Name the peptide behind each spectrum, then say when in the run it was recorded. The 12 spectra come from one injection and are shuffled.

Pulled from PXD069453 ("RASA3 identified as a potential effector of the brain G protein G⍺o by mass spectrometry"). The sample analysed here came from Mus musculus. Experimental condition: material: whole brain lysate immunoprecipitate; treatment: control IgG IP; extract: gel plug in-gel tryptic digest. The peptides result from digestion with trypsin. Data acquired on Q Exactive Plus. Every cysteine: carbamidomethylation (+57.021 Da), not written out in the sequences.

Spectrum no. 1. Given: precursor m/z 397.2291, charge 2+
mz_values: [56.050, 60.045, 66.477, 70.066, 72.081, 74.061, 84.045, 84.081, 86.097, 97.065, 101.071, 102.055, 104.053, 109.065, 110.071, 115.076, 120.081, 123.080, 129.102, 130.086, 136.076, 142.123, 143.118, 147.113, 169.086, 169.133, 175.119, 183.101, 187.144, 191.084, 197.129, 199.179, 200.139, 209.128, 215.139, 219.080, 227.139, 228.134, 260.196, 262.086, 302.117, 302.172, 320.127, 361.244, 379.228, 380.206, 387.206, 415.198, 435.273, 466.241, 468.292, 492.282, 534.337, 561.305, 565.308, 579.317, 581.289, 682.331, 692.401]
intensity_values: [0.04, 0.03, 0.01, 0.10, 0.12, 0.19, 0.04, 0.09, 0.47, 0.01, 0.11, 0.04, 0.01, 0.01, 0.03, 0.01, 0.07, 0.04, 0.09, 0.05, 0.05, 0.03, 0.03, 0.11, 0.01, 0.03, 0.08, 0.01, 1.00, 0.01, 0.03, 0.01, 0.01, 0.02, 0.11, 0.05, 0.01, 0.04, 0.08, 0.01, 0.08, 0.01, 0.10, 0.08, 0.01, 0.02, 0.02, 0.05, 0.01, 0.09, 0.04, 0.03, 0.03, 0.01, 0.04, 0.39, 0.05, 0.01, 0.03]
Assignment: TLSMTLK [99%]
Peak assignments:
y1 +K 147.113
y2 +L 260.196
y3 +T 361.244
y4 +M 492.282
y5 +S 579.317
y6 +L 692.401
b2 +TL 215.139
b3 +S 302.172
y1-H2O 129.102
y1-NH3 130.086
y5-H2O 561.305
b2-H2O 197.129
b4-H2O 415.198
a1 74.061
a2 187.144
int. SM-CO 191.084
int. SM 219.080
int. SMT-H2O 302.117
int. SMT 320.127
immonium S 60.045
immonium K-NH3 84.081
immonium L/I 86.097
immonium M 104.053
RT: 71.5 min

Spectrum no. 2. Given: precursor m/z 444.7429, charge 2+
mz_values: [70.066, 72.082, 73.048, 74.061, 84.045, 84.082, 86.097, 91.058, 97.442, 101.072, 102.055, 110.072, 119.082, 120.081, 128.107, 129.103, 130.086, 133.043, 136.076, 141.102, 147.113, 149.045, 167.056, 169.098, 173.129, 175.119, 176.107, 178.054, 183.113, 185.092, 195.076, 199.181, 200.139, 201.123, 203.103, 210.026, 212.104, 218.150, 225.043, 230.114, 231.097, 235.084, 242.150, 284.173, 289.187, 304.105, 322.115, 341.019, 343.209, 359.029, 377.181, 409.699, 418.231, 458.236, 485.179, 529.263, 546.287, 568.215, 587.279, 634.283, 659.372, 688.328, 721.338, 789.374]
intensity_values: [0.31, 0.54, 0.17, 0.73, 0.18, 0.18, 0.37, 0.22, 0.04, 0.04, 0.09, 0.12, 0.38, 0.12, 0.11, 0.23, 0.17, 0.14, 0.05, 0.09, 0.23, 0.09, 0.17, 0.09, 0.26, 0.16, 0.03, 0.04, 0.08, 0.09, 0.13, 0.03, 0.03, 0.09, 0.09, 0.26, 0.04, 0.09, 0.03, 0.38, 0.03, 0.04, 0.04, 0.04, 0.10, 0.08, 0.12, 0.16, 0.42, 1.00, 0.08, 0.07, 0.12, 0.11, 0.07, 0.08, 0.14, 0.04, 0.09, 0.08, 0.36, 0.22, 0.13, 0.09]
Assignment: TQIQEAAK [99%]
Peak assignments:
y1 +K 147.113
y2 +A 218.150
y3 +A 289.187
y4 +E 418.231
y5 +Q 546.287
y6 +I 659.372
b2 +TQ 230.114
y1-H2O 129.103
y1-NH3 130.086
y2-H2O 200.139
y2-NH3 201.123
y5-NH3 529.263
b2-H2O 212.104
a1 74.061
immonium E-H2O 84.045
immonium K-NH3 84.082
immonium L/I 86.097
immonium Q 101.072
immonium E 102.055
RT: 26.0 min

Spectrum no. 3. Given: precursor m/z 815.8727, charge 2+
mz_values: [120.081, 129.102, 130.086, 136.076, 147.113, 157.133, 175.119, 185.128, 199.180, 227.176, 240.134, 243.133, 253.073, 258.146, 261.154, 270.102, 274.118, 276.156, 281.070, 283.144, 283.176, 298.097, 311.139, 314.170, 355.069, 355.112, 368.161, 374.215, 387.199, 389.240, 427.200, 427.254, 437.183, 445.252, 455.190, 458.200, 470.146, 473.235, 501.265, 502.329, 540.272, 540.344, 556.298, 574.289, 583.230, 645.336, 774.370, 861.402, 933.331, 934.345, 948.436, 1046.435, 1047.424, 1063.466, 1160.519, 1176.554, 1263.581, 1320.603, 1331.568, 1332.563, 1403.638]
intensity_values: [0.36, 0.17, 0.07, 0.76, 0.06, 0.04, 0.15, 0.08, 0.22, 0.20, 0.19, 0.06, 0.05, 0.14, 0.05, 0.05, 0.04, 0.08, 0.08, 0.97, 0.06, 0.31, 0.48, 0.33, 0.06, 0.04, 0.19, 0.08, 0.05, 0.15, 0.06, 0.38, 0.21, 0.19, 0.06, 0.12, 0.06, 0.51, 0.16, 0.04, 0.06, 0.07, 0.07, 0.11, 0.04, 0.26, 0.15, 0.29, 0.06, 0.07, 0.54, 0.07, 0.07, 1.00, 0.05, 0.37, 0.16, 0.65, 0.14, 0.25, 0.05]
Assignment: YFGSIDSSEAEAGAAR [99%]
Peak assignments:
y1 +R 175.119
y4 +GAA 374.215
y5 +A 445.252
y6 +E 574.289
y7 +A 645.336
y8 +E 774.370
y9 +S 861.402
y10 +S 948.436
y11 +D 1063.466
y12 +I 1176.554
y13 +S 1263.581
y14 +G 1320.603
b2 +YF 311.139
b3 +G 368.161
b4 +S 455.190
y11-NH3 1046.435
b4-H2O 437.183
a2 283.144
a4 427.200
int. GSI-H2O 240.134
int. GSI 258.146
immonium F 120.081
immonium Y 136.076
RT: 79.1 min

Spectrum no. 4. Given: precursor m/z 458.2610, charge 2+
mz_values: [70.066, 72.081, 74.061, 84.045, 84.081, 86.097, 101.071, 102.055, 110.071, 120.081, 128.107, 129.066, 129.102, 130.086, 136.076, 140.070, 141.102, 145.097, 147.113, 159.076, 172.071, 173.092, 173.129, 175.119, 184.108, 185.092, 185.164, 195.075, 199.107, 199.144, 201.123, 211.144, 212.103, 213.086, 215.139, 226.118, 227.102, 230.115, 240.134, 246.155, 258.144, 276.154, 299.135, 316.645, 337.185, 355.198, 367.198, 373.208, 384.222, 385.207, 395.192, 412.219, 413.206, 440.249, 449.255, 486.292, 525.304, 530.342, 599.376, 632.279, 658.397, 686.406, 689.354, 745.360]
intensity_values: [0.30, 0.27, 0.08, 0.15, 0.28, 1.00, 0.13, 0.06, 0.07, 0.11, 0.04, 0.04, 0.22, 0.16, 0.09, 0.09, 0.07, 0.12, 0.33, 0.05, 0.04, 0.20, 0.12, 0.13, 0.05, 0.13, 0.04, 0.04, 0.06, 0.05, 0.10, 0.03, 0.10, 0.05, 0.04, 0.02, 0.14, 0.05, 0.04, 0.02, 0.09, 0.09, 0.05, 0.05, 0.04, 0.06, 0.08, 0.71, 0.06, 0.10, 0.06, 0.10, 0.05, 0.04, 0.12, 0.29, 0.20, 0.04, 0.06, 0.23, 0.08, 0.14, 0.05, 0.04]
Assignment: QTSILPEK [99%]
Peak assignments:
y1 +K 147.113
y2 +E 276.154
y3 +P 373.208
y4 +L 486.292
y5 +I 599.376
y6 +S 686.406
b2 +QT 230.115
y1-H2O 129.102
y1-NH3 130.086
y2-H2O 258.144
y3-H2O 355.198
b2-H2O 212.103
b2-NH3 213.086
b3-H2O 299.135
b4-H2O 412.219
b4-NH3 413.206
b5-H2O 525.304
a1 101.071
precursor-H2O++ 449.255
int. SI-CO 173.129
int. PE-CO 199.107
int. SI 201.123
int. LP 211.144
int. PE 227.102
immonium P 70.066
immonium T 74.061
immonium E-H2O 84.045
immonium K-NH3 84.081
immonium L/I 86.097
immonium E 102.055
RT: 56.6 min

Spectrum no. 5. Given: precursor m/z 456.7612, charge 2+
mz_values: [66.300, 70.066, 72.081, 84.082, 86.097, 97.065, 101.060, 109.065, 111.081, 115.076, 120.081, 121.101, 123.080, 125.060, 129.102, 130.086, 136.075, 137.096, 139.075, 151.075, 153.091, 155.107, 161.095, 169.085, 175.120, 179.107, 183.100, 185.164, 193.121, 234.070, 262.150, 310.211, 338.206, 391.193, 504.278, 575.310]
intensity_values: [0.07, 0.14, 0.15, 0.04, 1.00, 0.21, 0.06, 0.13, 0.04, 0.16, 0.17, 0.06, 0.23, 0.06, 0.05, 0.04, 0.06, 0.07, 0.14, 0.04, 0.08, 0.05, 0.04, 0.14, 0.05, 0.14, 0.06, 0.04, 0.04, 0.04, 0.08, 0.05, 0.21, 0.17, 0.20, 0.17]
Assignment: (-17.03)-QLLALESR [99%]
Peak assignments:
y1 +R 175.120
y2 +S 262.150
y3 +E 391.193
y4 +L 504.278
y5 +A 575.310
b3 +(-17.03)-QLL 338.206
a3 310.211
immonium L/I 86.097
RT: 118.0 min

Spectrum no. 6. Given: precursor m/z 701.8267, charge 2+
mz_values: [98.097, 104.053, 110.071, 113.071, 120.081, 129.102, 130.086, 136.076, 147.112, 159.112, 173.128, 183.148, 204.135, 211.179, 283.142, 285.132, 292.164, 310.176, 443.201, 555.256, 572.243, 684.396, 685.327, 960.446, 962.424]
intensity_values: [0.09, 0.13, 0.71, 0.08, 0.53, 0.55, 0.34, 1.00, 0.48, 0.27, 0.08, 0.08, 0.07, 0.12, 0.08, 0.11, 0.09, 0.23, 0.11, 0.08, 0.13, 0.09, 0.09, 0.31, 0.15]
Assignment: ASFHELYNMYK [99%]
Peak assignments:
y1 +K 147.112
y2 +Y 310.176
y4 +NM 555.256
y7 +ELY 960.446
b4 443.201
b5 +E 572.243
b6 +L 685.327
b8 +YN 962.424
y1-H2O 129.102
y1-NH3 130.086
y2-H2O 292.164
int. FH 285.132
immonium M 104.053
immonium H 110.071
immonium F 120.081
immonium Y 136.076
RT: 94.5 min

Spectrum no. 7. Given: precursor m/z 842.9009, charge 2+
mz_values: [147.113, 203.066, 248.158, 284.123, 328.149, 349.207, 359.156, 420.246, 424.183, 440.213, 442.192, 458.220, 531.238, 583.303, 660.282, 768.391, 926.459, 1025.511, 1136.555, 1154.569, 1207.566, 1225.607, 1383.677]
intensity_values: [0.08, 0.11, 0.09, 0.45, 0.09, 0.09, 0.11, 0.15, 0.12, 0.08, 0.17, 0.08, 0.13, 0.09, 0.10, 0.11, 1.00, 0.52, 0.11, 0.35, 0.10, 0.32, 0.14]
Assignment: DSVSAAEVGTGQYATTK [99%]
Peak assignments:
y1 +K 147.113
y2 +T 248.158
y3 +T 349.207
y4 +A 420.246
y5 +Y 583.303
y7 +GQ 768.391
y9 +GT 926.459
y10 +V 1025.511
y11 +E 1154.569
y12 +A 1225.607
y14 +SA 1383.677
b2 +DS 203.066
b6 531.238
b7 +E 660.282
y11-H2O 1136.555
b3-H2O 284.123
b5-H2O 442.192
int. SAAE 359.156
RT: 63.3 min

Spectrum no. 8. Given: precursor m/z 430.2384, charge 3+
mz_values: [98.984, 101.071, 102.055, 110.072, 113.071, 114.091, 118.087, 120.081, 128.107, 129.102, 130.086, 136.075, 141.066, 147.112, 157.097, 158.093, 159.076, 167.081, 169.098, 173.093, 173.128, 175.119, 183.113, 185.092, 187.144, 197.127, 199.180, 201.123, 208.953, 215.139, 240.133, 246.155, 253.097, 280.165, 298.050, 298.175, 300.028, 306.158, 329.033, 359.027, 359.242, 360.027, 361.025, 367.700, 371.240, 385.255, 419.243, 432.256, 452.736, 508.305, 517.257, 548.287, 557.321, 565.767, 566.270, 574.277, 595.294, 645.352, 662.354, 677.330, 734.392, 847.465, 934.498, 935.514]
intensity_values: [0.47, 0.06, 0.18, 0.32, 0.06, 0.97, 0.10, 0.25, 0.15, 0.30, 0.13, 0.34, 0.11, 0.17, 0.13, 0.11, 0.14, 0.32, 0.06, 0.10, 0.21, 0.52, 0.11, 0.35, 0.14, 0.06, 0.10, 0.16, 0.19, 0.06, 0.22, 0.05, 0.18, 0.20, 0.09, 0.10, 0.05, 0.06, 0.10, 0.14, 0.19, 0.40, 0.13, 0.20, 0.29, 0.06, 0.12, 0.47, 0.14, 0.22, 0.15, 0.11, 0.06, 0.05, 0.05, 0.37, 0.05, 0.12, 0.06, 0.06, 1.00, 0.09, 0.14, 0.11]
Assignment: GTVPSLPEHPVR [99%]
Peak assignments:
y1 +R 175.119
y3 +PV 371.240
y6 +PEH 734.392
y6++ 367.700
y8 +SL 934.498
b2 +GT 159.076
y1-NH3 158.093
b2-H2O 141.066
b3-H2O 240.133
int. TVP-H2O 280.165
int. TVP 298.175
immonium E 102.055
immonium H 110.072
RT: 67.8 min

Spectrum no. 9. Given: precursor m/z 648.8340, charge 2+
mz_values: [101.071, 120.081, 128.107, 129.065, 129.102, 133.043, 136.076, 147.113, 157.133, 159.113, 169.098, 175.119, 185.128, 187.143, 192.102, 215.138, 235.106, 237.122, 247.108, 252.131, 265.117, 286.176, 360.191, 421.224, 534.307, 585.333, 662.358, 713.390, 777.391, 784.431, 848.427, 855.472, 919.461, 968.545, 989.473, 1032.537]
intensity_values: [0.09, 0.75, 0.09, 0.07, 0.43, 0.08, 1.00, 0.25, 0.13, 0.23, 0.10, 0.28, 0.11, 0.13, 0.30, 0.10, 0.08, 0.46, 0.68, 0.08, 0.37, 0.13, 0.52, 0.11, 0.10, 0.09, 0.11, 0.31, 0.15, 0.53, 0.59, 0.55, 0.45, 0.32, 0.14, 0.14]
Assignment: YTLAAQDLVM(+15.99)R [99%]
Peak assignments:
y1 +R 175.119
y3 +VM(+15.99) 421.224
y4 +L 534.307
y6 +QD 777.391
y7 +A 848.427
y8 +A 919.461
y9 +L 1032.537
b2 +YT 265.117
y5-CH4SO 585.333
y6-CH4SO 713.390
y7-CH4SO 784.431
y9-CH4SO 968.545
b2-H2O 247.108
b3-H2O 360.191
a2 237.122
int. LA-CO 157.133
int. LA 185.128
int. TL-CO 187.143
int. TL 215.138
int. TLA 286.176
immonium Q 101.071
immonium Y 136.076
RT: 91.7 min

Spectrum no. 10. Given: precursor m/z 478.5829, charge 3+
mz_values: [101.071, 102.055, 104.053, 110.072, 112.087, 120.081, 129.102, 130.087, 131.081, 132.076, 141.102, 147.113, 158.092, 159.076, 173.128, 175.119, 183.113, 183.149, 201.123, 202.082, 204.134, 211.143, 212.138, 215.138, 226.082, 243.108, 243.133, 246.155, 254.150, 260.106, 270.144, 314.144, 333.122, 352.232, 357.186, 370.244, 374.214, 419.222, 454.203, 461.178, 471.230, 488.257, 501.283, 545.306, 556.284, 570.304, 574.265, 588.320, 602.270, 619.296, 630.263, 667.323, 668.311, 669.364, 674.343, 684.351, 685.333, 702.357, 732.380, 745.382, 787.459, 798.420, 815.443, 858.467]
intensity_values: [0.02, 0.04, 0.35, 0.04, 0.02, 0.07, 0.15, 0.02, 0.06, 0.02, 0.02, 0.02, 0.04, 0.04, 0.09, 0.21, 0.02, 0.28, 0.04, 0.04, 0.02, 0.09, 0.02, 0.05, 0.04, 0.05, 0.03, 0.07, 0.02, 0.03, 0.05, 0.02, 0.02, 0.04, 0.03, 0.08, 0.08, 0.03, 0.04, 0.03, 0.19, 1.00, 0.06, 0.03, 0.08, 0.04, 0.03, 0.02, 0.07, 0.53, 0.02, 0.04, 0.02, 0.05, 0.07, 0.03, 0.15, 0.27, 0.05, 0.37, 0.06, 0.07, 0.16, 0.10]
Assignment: KIQMSNLMNQAR [99%]
Peak assignments:
y1 +R 175.119
y2 +A 246.155
y3 +Q 374.214
y4 +N 488.257
y5 +M 619.296
y6 +L 732.380
b3 +KIQ 370.244
b4 +M 501.283
b5 +S 588.320
b6 +N 702.357
b7 +L 815.443
y1-NH3 158.092
y3-NH3 357.186
y4-NH3 471.230
y5-NH3 602.270
b3-H2O 352.232
b5-H2O 570.304
b6-H2O 684.351
b6-NH3 685.333
b7-NH3 798.420
int. SN 202.082
int. NQ 243.108
int. QM 260.106
int. NQA 314.144
int. MSN 333.122
int. QMSN 461.178
immonium Q 101.071
immonium M 104.053
immonium R-NH3 112.087
RT: 77.7 min

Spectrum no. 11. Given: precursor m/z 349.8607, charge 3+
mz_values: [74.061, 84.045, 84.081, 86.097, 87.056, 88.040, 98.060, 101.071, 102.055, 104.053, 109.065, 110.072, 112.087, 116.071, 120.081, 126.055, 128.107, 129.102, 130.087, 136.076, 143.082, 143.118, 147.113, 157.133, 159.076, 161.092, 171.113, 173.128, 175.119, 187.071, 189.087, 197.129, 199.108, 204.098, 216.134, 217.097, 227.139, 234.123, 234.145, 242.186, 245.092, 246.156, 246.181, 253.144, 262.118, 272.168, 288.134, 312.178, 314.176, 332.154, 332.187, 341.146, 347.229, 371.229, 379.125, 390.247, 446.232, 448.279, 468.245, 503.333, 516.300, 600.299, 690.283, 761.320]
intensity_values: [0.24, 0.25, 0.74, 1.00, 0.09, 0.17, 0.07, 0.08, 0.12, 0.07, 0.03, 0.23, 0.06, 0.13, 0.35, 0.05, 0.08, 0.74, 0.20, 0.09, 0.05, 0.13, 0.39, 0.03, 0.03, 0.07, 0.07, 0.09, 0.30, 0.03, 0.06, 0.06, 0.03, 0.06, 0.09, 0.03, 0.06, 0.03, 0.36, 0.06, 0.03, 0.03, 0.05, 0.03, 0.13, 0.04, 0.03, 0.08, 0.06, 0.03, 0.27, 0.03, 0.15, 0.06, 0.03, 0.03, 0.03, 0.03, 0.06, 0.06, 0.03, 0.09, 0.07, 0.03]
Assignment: KLENDTISK [99%]
Peak assignments:
y1 +K 147.113
y1++ 74.061
y2 +S 234.145
y3 +I 347.229
y4 +T 448.279
b2 +KL 242.186
b3 +E 371.229
b5 +ND 600.299
y1-H2O 129.102
y1-NH3 130.087
y2-H2O 216.134
y2-NH3++ 109.065
b4-NH3 468.245
immonium E-H2O 84.045
immonium K-NH3 84.081
immonium L/I 86.097
immonium N 87.056
immonium D 88.040
immonium E 102.055
RT: 29.9 min

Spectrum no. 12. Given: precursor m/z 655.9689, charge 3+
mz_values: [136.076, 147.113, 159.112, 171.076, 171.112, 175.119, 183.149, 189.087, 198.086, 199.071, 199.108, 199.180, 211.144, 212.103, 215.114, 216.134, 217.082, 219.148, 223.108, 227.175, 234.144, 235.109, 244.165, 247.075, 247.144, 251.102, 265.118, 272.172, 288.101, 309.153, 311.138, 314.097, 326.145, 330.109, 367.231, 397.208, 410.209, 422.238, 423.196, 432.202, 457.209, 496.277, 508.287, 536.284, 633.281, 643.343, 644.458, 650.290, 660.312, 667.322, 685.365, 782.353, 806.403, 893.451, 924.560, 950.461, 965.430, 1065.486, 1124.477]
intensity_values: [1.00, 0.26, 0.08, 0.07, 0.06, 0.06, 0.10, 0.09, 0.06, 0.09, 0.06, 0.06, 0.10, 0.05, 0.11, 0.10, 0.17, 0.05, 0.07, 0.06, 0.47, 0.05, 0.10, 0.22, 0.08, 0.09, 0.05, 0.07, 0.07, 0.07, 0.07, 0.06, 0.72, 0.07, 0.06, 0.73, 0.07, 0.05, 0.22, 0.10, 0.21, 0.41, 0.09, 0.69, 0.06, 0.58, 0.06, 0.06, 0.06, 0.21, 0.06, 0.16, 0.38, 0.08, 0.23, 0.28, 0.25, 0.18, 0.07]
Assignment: NTQPIMDTDGSYFVYSK [99%]
Peak assignments:
y1 +K 147.113
y2 +S 234.144
y3 +Y 397.208
y3++ 199.108
y4 +V 496.277
y5 +F 643.343
y6 +Y 806.403
y8 +GS 950.461
y9 +D 1065.486
y2-H2O 216.134
b2-H2O 198.086
b2-NH3 199.071
b3-H2O 326.145
b4-H2O 423.196
b5-H2O 536.284
b6-H2O 667.322
b7-H2O 782.353
precursor-NH3+++ 650.290
int. PI-CO 183.149
int. DT-CO 189.087
int. PI 211.144
int. DT 217.082
int. FV-CO 219.148
int. SY-CO 223.108
int. MD 247.075
int. FV 247.144
int. SY 251.102
int. YF 311.138
int. YFV 410.209
int. PIMD 457.209
immonium Y 136.076
RT: 96.8 min